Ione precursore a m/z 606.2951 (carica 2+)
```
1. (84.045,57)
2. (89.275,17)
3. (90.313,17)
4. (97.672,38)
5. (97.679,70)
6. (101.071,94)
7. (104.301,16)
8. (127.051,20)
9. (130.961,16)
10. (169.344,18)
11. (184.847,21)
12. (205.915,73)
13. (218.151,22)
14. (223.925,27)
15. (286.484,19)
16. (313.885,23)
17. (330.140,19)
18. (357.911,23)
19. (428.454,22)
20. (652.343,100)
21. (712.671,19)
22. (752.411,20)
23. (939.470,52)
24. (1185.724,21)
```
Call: GSQGMVPHAEAK
Match confidence: strong
Runners-up: -
Modifications: none
Formula: C50H82N16O17S
Calculated monoisotopic mass: 1210.5765 Da
Error: -0.7 ppm
Intensity explained: 44%
Backbone bonds with an ion: 4 of 11
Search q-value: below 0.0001
Taxon: Leishmania tarentolae
Neutral mass: 1210.576 Da
Identified fragments: 218.151 y2 | 652.343 y6 | 939.470 y9 | 330.140 b4 | 127.051 b2-18 | 84.045 immonium E-18 | 101.071 immonium Q

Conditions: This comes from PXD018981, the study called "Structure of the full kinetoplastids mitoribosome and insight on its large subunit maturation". The study's record names Leishmania tarentolae and Trypanosoma cruzi cruzi. Digestion: trypsin. MS instrument: Q Exactive | fragmentation: HCD.